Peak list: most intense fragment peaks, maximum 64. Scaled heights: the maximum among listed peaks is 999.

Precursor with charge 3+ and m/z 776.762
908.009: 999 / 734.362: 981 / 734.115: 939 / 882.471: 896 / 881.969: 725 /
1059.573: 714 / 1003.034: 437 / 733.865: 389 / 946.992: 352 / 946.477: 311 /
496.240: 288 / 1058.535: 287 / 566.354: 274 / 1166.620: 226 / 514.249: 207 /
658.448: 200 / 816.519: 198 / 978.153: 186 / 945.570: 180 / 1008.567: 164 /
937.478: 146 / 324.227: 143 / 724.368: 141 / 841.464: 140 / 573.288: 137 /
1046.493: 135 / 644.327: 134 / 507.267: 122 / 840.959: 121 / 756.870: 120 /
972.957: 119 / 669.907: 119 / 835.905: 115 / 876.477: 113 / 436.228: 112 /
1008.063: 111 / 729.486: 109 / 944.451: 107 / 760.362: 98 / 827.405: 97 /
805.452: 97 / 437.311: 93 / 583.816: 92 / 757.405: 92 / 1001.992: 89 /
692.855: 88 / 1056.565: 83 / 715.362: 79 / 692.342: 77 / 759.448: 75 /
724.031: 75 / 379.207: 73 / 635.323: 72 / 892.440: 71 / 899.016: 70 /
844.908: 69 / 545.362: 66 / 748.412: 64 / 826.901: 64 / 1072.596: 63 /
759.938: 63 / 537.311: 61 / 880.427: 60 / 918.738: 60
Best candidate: SPESLPTVSKEEVESAITLLAK
ID confidence: highly likely
Other contenders: none close
Modified residues: none
Formula: C102H174N24O37
Monoisotopic mass: 2327.2472 Da
Matched intensity: 25%
Bonds covered: 8 of 21
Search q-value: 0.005
Neutral mass: 2327.264 Da
Specificity: one end was not made by the enzyme
Order not fixed by the main ion series: S1-P2, S4-L5, P6-V13, T18-K22
Annotated peaks: y17(2+) = 908.01, b5-H2O = 496.24, b5 = 514.25, y6 = 658.45, y8 = 816.52, y9 = 945.57, y19(2+)+i = 1008.57, b14(2+) = 756.87, b16(2+) = 835.91, y19(2+) = 1008.06, y7 = 729.49, b16-NH3(2+) = 827.41, b13(2+) = 692.34, b17(2+) = 892.44, y17-H2O(2+) = 899.02, y5 = 545.36, b16-H2O(2+) = 826.90, y20(2+) = 1072.60, b9-H2O = 880.43

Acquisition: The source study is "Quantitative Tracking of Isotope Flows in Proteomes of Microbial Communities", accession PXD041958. Cleavage enzyme: trypsin. Fragmentation was carried out by CID, with LTQ Orbitrap Velos as the instrument.